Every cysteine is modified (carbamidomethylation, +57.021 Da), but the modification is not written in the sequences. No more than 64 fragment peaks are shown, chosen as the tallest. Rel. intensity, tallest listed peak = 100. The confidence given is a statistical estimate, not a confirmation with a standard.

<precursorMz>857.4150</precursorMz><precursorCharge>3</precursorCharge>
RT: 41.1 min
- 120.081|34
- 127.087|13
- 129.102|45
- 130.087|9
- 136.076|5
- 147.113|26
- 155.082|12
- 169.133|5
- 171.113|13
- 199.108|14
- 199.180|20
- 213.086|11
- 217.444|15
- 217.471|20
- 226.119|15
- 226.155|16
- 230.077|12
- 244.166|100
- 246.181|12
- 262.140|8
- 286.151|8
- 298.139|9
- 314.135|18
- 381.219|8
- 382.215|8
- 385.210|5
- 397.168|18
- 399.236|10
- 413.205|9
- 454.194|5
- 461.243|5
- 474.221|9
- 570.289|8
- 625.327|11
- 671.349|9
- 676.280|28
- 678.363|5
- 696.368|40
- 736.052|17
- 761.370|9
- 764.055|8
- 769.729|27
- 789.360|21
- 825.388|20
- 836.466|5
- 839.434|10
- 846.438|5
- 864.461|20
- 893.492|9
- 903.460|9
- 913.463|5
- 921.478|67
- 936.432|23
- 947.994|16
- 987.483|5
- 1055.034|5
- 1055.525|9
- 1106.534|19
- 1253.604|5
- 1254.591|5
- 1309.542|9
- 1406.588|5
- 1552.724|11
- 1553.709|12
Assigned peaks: y2 = 244.166 | b9 = 921.478 | y1-18 = 129.102 | b6 = 696.368 | Imm-F = 120.081 | y6 = 676.280 | y1 = 147.113 | y8 = 936.432 | y7 = 789.360 | b8 = 864.461 | y15^2 = 825.388 | y10 = 1106.534 | b18^2 = 947.994 | y2-18 = 226.155 | int. PAG = 226.119 | int. GL = 171.113 | int. GP-28 = 127.087 | int. GP = 155.082 | y14 = 1552.724 | int. DP = 213.086 | b5 = 625.327 | b3 = 399.236 | int. PEA = 298.139 | y1-17 = 130.087 | b9-18 = 903.460 | y4 = 474.221 | b15^2 = 761.370 | b2 = 286.151 | b8-18 = 846.438 | b9^2 = 461.243 | a8 = 836.466 | y11 = 1253.604 | b6-18 = 678.363
Candidate: ERIPEAPAGPPSDFGLFLSDDDPK - 99%
Modifications: none
Elemental formula: C115H172N28O39
Calculated mass: 2569.2336 Da
Error: -4.1 ppm
Matched intensity: 67%
Backbone bonds with an ion: 16 of 23
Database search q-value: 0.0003
Protein: Talin-1 (TLN1, Q9Y490)
Species: Homo sapiens
Stretches of unproven order: E1-R2, P4-E5, P7-A8, P11-D13, S19-D20

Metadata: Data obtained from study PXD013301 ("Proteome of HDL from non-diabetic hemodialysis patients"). This one is from Homo sapiens. Recorded for this sample: material: HDL from plasma; clinical group: hemodialysis, non-diabetic. The digestion used trypsin. The data come from Q Exactive.